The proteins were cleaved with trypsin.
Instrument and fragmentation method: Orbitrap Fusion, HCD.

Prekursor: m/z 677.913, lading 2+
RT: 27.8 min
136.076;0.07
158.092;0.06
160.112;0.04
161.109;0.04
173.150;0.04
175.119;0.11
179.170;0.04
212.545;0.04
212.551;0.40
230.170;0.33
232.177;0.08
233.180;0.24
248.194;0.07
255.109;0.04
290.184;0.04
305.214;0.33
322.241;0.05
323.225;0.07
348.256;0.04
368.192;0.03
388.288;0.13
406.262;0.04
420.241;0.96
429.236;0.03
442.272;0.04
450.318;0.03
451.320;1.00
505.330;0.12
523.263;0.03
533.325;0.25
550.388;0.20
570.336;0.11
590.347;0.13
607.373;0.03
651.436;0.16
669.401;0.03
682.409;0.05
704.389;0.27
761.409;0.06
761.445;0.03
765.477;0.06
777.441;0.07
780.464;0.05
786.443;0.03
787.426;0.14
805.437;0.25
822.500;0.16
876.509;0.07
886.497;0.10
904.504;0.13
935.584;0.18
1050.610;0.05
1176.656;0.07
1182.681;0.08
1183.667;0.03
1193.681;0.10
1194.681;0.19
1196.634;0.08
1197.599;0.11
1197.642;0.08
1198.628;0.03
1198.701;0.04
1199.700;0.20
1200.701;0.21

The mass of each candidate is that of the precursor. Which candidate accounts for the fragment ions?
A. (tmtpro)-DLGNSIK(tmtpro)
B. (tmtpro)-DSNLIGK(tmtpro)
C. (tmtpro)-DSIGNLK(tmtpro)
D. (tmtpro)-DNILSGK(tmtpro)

Option A. Matching b and y ions: 10 for A, 4 for B, 4 for C and 4 for D.

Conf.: highly likely
Annotation: y1 451.32 | y3 651.44 | y4 765.48 | y5 822.50 | y6 935.58 | b1 420.24 | b2 533.33 | b3 590.35 | b4 704.39 | b6 904.50 | b6-H2O 886.50 | a2 505.33 | a6 876.51 | parent-NH3++ 669.40 | whole tag 305.21